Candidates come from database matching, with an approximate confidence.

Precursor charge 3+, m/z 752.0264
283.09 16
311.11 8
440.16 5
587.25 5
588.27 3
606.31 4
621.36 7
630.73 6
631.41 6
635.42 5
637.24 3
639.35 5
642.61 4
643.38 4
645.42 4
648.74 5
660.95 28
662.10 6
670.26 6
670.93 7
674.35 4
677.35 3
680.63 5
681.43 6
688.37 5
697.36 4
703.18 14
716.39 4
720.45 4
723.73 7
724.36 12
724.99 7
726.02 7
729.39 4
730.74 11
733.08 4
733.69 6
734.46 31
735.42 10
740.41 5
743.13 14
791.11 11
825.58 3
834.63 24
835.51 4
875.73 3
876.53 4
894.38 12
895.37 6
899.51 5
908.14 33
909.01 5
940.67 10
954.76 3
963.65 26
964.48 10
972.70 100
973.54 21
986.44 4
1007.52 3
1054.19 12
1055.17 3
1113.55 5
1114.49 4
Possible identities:
1. FYEM(+15.99)SLQAFNIFSQHTFK	99%
Chemical formula: C106H148N24O29S
Explained intensity: 52%
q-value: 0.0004
Neutral mass: 2253.057 Da
Specificity: one end was not made by the enzyme
Peak identities: y7 = 894.38, y8 = 1007.52, y12²⁺ = 734.46, y13²⁺ = 791.11, y14²⁺ = 834.63, y15²⁺ = 908.14, y16²⁺ = 972.70, y17²⁺ = 1054.19, y17³⁺ = 703.18, b2 = 311.11, b3 = 440.16, b4 = 587.25, b5 = 674.35, b8 = 986.44, y6-H2O = 729.39, y7-H2O = 876.53, y16-H2O²⁺ = 963.65, a2 = 283.09, y7 13C = 895.37

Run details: Data were collected with CID fragmentation on Orbitrap Fusion ETD. Fragments were measured at unit resolution, so match them within 0.5 m/z. Sample: chemically synthesised peptides.